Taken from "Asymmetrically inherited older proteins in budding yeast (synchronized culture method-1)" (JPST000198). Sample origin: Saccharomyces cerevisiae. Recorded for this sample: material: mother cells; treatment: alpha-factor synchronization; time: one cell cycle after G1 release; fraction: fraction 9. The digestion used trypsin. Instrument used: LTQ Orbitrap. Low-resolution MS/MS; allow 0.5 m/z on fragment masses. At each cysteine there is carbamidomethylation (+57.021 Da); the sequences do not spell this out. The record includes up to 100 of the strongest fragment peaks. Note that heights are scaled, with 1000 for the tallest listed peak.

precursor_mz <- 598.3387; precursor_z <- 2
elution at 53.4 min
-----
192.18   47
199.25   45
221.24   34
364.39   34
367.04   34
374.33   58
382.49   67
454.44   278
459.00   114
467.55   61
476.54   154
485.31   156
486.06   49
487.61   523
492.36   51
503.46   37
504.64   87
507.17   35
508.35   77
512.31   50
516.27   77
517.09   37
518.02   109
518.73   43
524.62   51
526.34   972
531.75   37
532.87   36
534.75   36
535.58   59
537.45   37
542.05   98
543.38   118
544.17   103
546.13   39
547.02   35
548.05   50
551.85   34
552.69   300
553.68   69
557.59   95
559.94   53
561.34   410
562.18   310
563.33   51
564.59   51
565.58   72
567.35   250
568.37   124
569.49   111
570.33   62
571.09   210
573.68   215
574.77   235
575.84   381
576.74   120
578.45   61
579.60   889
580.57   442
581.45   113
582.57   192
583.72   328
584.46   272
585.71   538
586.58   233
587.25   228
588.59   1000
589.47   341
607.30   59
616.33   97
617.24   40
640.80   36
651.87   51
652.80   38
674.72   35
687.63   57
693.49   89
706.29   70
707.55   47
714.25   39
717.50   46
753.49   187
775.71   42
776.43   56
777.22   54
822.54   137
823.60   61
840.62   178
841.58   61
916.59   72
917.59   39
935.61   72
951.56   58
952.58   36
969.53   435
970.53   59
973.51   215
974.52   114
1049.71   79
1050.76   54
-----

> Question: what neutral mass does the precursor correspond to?
1194.663 Da, from (m/z − 1.00728) × 2.

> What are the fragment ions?
374.33 = y3, 503.46 = y4, 616.33 = y5, 753.49 = y6, 840.62 = y7, 969.53 = y8, 542.05 = y9++, 693.49 = b6, 822.54 = b7, 935.61 = b8, 1049.71 = b9, 951.56 = y8-H2O, 199.25 = a2, 485.31 = y8++ or y4-H2O, 617.24 = y5 isotope, 841.58 = y7 isotope, 970.53 = y8 isotope, 1050.76 = b9 isotope

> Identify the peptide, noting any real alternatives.
LIESHLELNK (secure, 99%)